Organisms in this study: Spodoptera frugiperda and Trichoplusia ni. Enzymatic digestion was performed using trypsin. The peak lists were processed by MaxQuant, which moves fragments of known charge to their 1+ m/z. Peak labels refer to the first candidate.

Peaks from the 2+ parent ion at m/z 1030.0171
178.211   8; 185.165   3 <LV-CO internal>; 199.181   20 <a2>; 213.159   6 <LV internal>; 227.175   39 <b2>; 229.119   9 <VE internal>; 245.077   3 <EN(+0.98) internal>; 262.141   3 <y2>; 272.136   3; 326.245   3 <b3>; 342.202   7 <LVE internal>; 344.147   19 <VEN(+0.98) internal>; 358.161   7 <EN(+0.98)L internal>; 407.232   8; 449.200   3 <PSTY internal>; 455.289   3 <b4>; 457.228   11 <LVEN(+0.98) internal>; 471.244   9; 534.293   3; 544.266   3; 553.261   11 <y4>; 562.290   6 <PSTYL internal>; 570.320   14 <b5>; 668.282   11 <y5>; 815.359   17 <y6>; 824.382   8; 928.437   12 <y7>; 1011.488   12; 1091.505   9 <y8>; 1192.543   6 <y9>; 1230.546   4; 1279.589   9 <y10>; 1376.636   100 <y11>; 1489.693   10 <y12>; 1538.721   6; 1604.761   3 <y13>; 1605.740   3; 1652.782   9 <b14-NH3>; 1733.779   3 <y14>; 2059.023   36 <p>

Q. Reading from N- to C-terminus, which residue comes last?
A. Lysine, written K.

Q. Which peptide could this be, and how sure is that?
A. ILVEN(+0.98)LPSTYLFDYQDK [almost certain, 99%]